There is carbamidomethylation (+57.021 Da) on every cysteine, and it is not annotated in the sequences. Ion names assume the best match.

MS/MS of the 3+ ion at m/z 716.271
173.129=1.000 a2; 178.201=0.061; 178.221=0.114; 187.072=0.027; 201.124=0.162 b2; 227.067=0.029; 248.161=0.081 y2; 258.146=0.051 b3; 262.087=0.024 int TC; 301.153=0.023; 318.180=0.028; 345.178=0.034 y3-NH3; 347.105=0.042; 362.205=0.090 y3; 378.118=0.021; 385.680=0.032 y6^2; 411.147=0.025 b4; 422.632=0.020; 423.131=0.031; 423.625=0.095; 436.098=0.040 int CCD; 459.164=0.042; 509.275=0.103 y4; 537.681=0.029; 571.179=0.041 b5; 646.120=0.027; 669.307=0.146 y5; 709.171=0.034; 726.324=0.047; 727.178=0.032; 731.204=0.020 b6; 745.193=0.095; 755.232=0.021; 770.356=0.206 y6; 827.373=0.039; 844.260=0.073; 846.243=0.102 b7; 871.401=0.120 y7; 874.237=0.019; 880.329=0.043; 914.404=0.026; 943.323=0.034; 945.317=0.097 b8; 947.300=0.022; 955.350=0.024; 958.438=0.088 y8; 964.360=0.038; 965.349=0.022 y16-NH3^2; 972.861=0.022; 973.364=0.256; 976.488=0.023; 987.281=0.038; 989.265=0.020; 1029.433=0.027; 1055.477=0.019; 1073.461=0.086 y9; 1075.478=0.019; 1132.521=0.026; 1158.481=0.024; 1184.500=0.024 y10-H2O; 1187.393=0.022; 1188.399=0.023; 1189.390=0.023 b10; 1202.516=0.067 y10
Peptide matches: {"SLGECCDVEDSTTCFNTK with an aluminium ion in place of three protons (+23.958 Da) (unlocalised)": "fairly high, 90%"}
Protein: Vitamin D-binding protein (GC, F6WR51)

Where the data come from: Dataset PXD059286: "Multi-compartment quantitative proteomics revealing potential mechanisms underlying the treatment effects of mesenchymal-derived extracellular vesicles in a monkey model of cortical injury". Biological source: Macaca mulatta. Recorded for this sample: material: depleted plasma; health: cortical injury of primary motor cortex; time: 14 days after injury (before second infusion). The peptides come from proteins digested with trypsin. Mass spectrometer: Orbitrap Fusion Lumos. Fragmentation method: HCD.